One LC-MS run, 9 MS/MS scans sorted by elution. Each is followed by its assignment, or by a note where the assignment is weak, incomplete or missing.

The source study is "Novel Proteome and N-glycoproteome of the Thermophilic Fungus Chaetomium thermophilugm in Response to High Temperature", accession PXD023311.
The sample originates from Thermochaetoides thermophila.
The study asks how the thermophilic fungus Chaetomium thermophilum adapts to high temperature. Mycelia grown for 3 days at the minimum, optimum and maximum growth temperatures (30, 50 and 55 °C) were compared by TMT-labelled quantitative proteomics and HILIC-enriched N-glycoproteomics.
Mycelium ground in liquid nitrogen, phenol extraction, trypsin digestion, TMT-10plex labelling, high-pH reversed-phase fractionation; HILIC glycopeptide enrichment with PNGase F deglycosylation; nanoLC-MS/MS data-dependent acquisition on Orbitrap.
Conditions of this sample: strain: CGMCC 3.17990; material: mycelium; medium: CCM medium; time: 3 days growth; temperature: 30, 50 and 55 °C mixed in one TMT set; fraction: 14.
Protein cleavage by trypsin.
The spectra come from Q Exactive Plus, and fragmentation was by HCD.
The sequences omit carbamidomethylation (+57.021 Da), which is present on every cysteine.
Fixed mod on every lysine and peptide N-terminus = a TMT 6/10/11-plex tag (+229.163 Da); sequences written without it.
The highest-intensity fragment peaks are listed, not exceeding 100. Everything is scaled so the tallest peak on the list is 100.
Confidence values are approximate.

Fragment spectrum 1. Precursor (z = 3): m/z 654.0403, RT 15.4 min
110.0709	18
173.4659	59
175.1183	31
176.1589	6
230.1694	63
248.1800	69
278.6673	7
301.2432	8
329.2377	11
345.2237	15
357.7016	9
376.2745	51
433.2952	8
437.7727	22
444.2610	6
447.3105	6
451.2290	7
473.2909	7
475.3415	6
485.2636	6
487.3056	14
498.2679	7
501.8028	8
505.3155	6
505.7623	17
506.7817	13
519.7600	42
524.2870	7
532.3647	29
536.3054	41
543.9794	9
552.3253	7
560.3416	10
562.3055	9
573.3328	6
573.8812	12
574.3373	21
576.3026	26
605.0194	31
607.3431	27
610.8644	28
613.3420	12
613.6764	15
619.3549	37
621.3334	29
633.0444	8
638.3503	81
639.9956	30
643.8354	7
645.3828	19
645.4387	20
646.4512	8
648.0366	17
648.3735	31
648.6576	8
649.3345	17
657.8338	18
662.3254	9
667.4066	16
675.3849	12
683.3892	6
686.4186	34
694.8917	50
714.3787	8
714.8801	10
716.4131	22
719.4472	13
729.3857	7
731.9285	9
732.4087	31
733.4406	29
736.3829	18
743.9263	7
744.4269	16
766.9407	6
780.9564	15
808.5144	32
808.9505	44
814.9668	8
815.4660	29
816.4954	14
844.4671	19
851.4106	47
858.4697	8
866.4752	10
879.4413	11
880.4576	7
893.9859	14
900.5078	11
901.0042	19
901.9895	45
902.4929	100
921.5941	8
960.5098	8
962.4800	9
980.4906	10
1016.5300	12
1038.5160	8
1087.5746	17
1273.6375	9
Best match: EREEQHLYLGVK via the M+1 peak 0.99
Modified residues: only the fixed ones | Calculated monoisotopic mass: 1958.0991 Da | Matched intensity: 19%
Fragment annotation: 376.2745 y(1), 475.3415 y(2), 532.3647 y(3), 808.5144 y(5), 921.5941 y(6), 451.2290 b(5)^2+, 1038.5160 b(6), 519.7600 b(6)^2+, 576.3026 b(7)^2+, 657.8338 b(8)^2+, 714.3787 b(9)^2+, 648.0366 precursor-NH3^3+, 110.0709 H immonium, 230.1694 tag ion, 648.3735 precursor-NH3^3+ M+1, 714.8801 b(9)^2+ M+1

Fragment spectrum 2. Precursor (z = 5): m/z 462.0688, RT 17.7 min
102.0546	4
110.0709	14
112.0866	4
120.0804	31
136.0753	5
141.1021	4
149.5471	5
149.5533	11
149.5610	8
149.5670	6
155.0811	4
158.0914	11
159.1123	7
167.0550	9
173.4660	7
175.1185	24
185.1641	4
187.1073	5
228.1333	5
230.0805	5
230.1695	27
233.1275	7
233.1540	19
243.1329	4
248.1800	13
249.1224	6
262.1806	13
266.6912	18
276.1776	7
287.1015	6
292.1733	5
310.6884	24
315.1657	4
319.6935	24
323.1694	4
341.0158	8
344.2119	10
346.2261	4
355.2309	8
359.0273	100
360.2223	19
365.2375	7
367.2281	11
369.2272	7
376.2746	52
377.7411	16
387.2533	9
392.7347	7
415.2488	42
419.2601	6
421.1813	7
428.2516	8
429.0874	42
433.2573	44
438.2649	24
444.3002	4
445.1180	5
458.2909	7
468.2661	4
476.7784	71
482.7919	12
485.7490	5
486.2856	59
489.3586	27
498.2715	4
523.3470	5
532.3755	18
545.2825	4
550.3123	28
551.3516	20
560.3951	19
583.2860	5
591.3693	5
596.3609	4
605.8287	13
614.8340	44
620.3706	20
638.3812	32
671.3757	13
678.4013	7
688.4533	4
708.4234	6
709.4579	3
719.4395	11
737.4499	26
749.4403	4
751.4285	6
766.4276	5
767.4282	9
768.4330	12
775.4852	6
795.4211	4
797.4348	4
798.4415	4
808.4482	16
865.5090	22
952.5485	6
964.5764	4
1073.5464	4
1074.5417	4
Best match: HAISVQVIEFPAHDKR via the M+1 peak 0.99
Modified residues: only the fixed ones | Calculated monoisotopic mass: 2304.3108 Da | Matched intensity: 51%
Fragment annotation: 175.1185 y(1), 532.3755 y(2), 266.6912 y(2)^2+, 392.7347 y(4)^2+, 428.2516 y(5)^2+, 952.5485 y(6), 476.7784 y(6)^2+, 550.3123 y(7)^2+, 614.8340 y(8)^2+, 671.3757 y(9)^2+, 367.2281 b(1), 438.2649 b(2), 551.3516 b(3), 276.1776 b(3)^2+, 638.3812 b(4), 319.6935 b(4)^2+, 737.4499 b(5), 369.2272 b(5)^2+, 865.5090 b(6), 433.2573 b(6)^2+, 964.5764 b(7), 482.7919 b(7)^2+, 158.0914 y(1)-NH3, 767.4282 y(4)-NH3, 468.2661 y(6)-NH3^2+, 605.8287 y(8)-H2O^2+, 620.3706 b(4)-H2O, 310.6884 b(4)-H2O^2+, 719.4395 b(5)-H2O, 360.2223 b(5)-H2O^2+, 709.4579 a(5), 159.1123 internal-SV-CO, 187.1073 internal-SV, 228.1333 internal-VQ, 243.1329 internal-IE, 315.1657 internal-SVQ, 421.1813 internal-PAHD, 102.0546 E immonium, 110.0709 H immonium, 112.0866 R-NH3 immonium, 120.0804 F immonium, 230.1695 tag ion, 768.4330 y(4)-NH3 M+1

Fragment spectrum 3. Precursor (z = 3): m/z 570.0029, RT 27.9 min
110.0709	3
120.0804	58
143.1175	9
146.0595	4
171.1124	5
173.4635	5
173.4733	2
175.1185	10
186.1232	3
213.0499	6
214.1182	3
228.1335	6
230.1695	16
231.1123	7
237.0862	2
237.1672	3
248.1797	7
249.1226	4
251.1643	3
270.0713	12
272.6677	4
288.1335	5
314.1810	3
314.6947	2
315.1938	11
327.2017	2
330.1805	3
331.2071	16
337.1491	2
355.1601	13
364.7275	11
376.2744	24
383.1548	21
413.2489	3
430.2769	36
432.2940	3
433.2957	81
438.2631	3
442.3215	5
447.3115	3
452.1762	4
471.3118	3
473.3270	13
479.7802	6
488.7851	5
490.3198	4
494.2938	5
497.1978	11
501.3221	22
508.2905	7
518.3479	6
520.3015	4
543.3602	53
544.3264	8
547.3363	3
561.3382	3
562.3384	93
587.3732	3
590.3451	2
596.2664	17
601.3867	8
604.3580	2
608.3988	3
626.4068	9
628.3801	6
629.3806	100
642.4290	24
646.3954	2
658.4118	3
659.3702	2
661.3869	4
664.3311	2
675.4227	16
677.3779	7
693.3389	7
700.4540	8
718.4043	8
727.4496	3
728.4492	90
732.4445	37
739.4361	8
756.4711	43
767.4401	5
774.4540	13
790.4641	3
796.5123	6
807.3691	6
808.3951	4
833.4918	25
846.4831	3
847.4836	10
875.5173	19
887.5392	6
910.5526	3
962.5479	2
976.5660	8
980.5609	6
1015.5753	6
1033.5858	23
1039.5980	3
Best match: TVAQVFTGIEGK 0.99
Modified residues: only the fixed ones | Calculated monoisotopic mass: 1706.9973 Da | Matched intensity: 56%
Fragment annotation: 376.2744 y(1), 433.2957 y(2), 562.3384 y(3), 675.4227 y(4), 732.4445 y(5), 833.4918 y(6), 980.5609 y(7), 501.3221 b(3), 629.3806 b(4), 728.4492 b(5), 875.5173 b(6), 976.5660 b(7), 1033.5858 b(8), 544.3264 y(3)-H2O, 272.6677 y(3)-H2O^2+, 962.5479 y(7)-H2O, 1015.5753 b(8)-H2O, 473.3270 a(3), 601.3867 a(4), 700.4540 a(5), 143.1175 internal-VA-CO, 171.1124 internal-VA, 228.1335 internal-QV, 231.1123 internal-FT-H2O, 249.1226 internal-FT, 120.0804 F immonium, 230.1695 tag ion

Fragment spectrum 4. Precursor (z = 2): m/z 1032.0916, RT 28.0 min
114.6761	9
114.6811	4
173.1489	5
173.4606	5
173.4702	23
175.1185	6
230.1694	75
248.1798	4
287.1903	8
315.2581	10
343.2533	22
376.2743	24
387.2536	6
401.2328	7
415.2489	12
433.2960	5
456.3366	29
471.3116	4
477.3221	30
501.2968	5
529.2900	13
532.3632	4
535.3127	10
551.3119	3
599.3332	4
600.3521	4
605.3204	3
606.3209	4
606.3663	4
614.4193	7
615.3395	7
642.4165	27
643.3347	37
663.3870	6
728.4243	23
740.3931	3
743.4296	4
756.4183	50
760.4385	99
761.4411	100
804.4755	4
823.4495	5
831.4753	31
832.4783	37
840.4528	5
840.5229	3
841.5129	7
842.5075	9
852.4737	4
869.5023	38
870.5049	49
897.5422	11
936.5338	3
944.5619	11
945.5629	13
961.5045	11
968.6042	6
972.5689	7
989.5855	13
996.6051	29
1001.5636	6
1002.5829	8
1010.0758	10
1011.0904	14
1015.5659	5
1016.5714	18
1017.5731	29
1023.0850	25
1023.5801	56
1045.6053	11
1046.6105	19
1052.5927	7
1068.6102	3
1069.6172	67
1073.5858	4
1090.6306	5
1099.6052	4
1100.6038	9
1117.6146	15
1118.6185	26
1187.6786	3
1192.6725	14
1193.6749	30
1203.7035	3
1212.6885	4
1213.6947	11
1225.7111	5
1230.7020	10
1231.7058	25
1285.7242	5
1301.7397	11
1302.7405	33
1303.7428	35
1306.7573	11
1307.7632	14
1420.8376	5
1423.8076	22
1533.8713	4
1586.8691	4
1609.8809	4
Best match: GQNNLIFTLAPGETK via the M+2 peak 0.99
Modified residues: only the fixed ones | Calculated monoisotopic mass: 2060.1672 Da | Matched intensity: 62%
Fragment annotation: 376.2743 y(1), 477.3221 y(2), 606.3663 y(3), 663.3870 y(4), 760.4385 y(5), 831.4753 y(6), 944.5619 y(7), 1045.6053 y(8), 1192.6725 y(9), 287.1903 b(1), 415.2489 b(2), 529.2900 b(3), 643.3347 b(4), 756.4183 b(5), 869.5023 b(6), 1016.5714 b(7), 1117.6146 b(8), 1230.7020 b(9), 1301.7397 b(10), 852.4737 b(6)-NH3, 1099.6052 b(8)-H2O, 1212.6885 b(9)-H2O, 387.2536 a(2), 501.2968 a(3), 615.3395 a(4), 728.4243 a(5), 841.5129 a(6), 230.1694 tag ion, 761.4411 y(5) M+1, 832.4783 y(6) M+1, 870.5049 b(6) M+1, 945.5629 y(7) M+1, 1017.5731 b(7) M+1, 1046.6105 y(8) M+1, 1100.6038 b(8)-H2O M+1, 1118.6185 b(8) M+1, 1193.6749 y(9) M+1, 1213.6947 b(9)-H2O M+1, 1231.7058 b(9) M+1, 1302.7405 b(10) M+1, 1303.7428 b(10) M+2

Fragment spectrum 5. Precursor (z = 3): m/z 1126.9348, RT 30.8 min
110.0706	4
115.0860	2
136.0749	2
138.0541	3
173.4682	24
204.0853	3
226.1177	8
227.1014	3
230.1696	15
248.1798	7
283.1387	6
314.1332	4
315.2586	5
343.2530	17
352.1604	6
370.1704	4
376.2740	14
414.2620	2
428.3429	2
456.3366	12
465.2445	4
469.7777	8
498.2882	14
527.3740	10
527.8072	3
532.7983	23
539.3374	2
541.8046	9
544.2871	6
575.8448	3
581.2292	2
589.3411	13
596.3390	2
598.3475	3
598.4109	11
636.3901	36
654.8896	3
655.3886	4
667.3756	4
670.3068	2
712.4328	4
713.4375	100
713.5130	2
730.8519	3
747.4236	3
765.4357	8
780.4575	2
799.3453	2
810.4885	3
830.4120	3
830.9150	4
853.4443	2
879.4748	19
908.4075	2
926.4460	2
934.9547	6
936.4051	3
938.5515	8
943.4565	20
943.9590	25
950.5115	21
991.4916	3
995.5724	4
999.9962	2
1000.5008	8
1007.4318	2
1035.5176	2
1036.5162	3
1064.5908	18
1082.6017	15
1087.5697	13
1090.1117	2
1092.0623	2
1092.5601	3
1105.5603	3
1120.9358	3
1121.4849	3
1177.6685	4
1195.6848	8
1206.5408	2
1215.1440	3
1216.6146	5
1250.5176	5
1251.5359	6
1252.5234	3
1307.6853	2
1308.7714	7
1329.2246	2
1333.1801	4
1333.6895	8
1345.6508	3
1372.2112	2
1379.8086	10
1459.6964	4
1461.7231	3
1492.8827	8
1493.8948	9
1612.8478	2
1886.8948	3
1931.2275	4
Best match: IIAADPQGSILALPESLNEEHANEPYK via the M+1 peak 0.99
Modified residues: only the fixed ones | Calculated monoisotopic mass: 3376.7920 Da | Matched intensity: 71%
Fragment annotation: 376.2740 y(1), 539.3374 y(2), 636.3901 y(3), 765.4357 y(4), 879.4748 y(5), 950.5115 y(6), 1087.5697 y(7), 544.2871 y(7)^2+, 1216.6146 y(8), 1345.6508 y(9), 1459.6964 y(10), 830.4120 y(12)^2+, 943.4565 y(14)^2+, 999.9962 y(15)^2+, 1035.5176 y(16)^2+, 1092.0623 y(17)^2+, 1333.1801 y(22)^2+, 1461.7231 y(25)^2+, 343.2530 b(1), 456.3366 b(2), 527.3740 b(3), 598.4109 b(4), 713.4375 b(5), 810.4885 b(6), 938.5515 b(7), 995.5724 b(8), 1082.6017 b(9), 1195.6848 b(10), 1308.7714 b(11), 1379.8086 b(12), 1492.8827 b(13), 747.4236 y(4)-H2O, 991.4916 y(15)-NH3^2+, 1064.5908 b(9)-H2O, 1177.6685 b(10)-H2O, 315.2586 a(1), 428.3429 a(2), 1120.9358 precursor-NH3^3+, 226.1177 internal-PQ, 227.1014 internal-PE, 283.1387 internal-PQG, 314.1332 internal-PES, 370.1704 internal-PQGS, 596.3390 internal-PQGSIL, 670.3068 internal-PESLNE, 110.0706 H immonium, 136.0749 Y immonium, 230.1696 tag ion, 830.9150 y(12)^2+ M+1, 943.9590 y(14)^2+ M+1, 1000.5008 y(15)^2+ M+1, 1092.5601 y(17)^2+ M+1, 1333.6895 y(22)^2+ M+1, 1493.8948 b(13) M+1

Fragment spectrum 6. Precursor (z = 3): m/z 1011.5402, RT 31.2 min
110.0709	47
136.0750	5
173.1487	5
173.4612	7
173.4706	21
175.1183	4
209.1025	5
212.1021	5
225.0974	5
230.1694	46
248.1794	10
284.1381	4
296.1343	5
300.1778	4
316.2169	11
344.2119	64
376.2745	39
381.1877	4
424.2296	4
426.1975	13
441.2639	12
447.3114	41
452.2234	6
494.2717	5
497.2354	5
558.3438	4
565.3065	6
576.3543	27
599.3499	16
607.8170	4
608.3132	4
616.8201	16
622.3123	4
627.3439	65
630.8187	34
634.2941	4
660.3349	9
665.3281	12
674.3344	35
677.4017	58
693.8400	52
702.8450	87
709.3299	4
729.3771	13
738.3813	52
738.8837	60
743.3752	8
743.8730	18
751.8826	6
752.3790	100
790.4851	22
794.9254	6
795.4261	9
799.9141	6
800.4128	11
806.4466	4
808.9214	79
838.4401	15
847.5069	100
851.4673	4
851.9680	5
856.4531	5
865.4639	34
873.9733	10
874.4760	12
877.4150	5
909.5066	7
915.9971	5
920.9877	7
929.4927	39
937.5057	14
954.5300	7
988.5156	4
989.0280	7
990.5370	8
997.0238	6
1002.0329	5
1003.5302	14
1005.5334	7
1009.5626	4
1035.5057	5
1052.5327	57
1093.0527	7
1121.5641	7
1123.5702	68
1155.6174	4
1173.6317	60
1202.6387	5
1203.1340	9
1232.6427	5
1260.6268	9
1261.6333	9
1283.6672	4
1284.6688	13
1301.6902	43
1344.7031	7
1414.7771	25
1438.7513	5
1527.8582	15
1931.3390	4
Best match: NPWPNVDAHSGVLLQYYGLTEAK via the M+2 peak 0.99
Modified residues: only the fixed ones | Calculated monoisotopic mass: 3029.6017 Da | Matched intensity: 79%
Fragment annotation: 376.2745 y(1), 447.3114 y(2), 576.3543 y(3), 677.4017 y(4), 790.4851 y(5), 847.5069 y(6), 1173.6317 y(8), 1301.6902 y(9), 1414.7771 y(10), 1527.8582 y(11), 954.5300 y(15)^2+, 1202.6387 y(20)^2+, 344.2119 b(1), 441.2639 b(2), 627.3439 b(3), 838.4401 b(5), 937.5057 b(6), 1052.5327 b(7), 1123.5702 b(8), 1260.6268 b(9), 630.8187 b(9)^2+, 674.3344 b(10)^2+, 702.8450 b(11)^2+, 752.3790 b(12)^2+, 808.9214 b(13)^2+, 865.4639 b(14)^2+, 929.4927 b(15)^2+, 558.3438 y(3)-H2O, 1155.6174 y(8)-H2O, 1284.6688 y(9)-NH3, 1035.5057 b(7)-NH3, 665.3281 b(10)-H2O^2+, 693.8400 b(11)-H2O^2+, 743.3752 b(12)-H2O^2+, 743.8730 b(12)-NH3^2+, 799.9141 b(13)-H2O^2+, 800.4128 b(13)-NH3^2+, 856.4531 b(14)-H2O^2+, 316.2169 a(1), 599.3499 a(3), 909.5066 a(6), 1232.6427 a(9), 209.1025 internal-AH, 212.1021 internal-PN, 225.0974 internal-HS, 284.1381 internal-PW, 296.1343 internal-AHS, 381.1877 internal-HSGV, 426.1975 internal-PNVD, 497.2354 internal-YYGL, 634.2941 internal-PNVDAH, 709.3299 internal-PWPNVD, 110.0709 H immonium, 136.0750 Y immonium, 230.1694 tag ion, 1203.1340 y(20)^2+ M+1, 1261.6333 b(9) M+1

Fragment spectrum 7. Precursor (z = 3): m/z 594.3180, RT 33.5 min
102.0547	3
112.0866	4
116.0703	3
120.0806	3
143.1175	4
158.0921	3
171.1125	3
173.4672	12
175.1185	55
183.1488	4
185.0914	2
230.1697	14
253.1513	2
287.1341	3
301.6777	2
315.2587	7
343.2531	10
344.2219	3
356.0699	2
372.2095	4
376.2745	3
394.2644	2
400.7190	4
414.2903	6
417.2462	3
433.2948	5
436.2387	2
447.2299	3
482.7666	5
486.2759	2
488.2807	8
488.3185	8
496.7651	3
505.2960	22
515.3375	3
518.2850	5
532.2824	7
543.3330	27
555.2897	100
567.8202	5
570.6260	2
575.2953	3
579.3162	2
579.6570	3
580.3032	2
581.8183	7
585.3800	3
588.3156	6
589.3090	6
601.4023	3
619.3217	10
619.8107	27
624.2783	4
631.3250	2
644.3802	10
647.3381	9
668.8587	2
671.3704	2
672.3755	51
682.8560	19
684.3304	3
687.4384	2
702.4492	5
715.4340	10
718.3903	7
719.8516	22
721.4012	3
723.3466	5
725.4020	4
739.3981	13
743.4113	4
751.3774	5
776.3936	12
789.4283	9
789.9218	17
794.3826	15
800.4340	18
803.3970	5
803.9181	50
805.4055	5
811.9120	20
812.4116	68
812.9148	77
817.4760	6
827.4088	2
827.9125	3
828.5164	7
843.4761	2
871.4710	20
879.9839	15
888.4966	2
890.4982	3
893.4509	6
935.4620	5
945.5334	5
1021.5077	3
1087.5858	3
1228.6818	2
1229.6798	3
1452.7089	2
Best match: no peptide assigned

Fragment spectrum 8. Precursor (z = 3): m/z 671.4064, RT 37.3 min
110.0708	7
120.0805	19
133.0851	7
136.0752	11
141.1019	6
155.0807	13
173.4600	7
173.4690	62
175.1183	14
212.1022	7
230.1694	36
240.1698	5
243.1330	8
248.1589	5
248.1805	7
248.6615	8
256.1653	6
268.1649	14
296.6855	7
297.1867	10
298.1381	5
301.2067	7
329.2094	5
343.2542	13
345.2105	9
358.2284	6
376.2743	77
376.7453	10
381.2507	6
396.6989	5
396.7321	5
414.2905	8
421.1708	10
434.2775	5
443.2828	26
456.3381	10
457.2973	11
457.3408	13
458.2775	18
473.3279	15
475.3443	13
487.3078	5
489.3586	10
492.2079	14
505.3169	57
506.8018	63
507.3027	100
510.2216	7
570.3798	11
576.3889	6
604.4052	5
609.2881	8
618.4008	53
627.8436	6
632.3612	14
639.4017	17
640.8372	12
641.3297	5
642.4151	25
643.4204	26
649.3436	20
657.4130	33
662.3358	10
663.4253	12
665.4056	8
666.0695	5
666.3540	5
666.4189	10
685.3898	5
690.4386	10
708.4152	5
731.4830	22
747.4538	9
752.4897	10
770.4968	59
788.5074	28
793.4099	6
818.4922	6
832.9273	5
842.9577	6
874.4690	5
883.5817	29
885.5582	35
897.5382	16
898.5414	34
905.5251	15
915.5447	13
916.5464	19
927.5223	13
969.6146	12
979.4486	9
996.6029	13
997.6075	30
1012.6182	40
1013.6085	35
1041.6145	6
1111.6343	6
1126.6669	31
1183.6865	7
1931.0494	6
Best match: QVLSILENPGLLEK via the M+1 peak 0.70; else QVLSILEN[+0.9840]PGLLEK 0.20
The 1 Da shift has two readings: isotope or deamidation.
Fragment annotation (first sequence): 376.2743 y(1), 505.3169 y(2), 618.4008 y(3), 731.4830 y(4), 788.5074 y(5), 885.5582 y(6), 443.2828 y(6)^2+, 358.2284 b(1), 457.2973 b(2), 570.3798 b(3), 657.4130 b(4), 770.4968 b(5), 883.5817 b(6), 1012.6182 b(7), 1126.6669 b(8), 487.3078 y(2)-H2O, 434.2775 y(6)-H2O^2+, 818.4922 y(13)-H2O^2+, 639.4017 b(4)-H2O, 752.4897 b(5)-H2O, 665.4056 precursor-NH3^3+, 268.1649 internal-PGL, 381.2507 internal-PGLL, 230.1694 tag ion

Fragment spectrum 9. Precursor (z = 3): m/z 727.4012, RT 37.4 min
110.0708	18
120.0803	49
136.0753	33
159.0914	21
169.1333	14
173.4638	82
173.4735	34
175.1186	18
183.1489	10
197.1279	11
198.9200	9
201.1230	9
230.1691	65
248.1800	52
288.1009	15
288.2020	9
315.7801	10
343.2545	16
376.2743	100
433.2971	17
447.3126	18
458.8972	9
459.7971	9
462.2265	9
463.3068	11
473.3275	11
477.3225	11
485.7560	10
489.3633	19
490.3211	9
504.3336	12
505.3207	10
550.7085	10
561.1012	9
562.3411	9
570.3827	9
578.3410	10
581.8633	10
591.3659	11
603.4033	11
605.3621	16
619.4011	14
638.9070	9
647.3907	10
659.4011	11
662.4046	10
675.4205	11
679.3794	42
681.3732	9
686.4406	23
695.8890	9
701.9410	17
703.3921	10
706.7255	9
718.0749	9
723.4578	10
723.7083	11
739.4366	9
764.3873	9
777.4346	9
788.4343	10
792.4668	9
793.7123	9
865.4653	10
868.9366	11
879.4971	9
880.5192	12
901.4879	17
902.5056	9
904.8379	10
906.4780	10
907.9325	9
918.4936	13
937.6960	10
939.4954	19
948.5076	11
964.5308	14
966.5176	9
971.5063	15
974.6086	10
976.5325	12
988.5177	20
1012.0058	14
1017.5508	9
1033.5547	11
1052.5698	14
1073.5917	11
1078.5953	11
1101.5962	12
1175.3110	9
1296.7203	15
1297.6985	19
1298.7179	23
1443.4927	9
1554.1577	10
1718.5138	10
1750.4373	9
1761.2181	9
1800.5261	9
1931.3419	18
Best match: QLVDSESLQASITSDK via the M+1 peak 0.95
Modified residues: only the fixed ones | Calculated monoisotopic mass: 2178.1785 Da | Matched intensity: 21%
Fragment annotation: 376.2743 y(1), 578.3410 y(3), 679.3794 y(4), 792.4668 y(5), 879.4971 y(6), 1078.5953 y(8), 570.3827 b(3), 901.4879 b(6), 988.5177 b(7), 1101.5962 b(8), 971.5063 b(7)-NH3, 230.1691 tag ion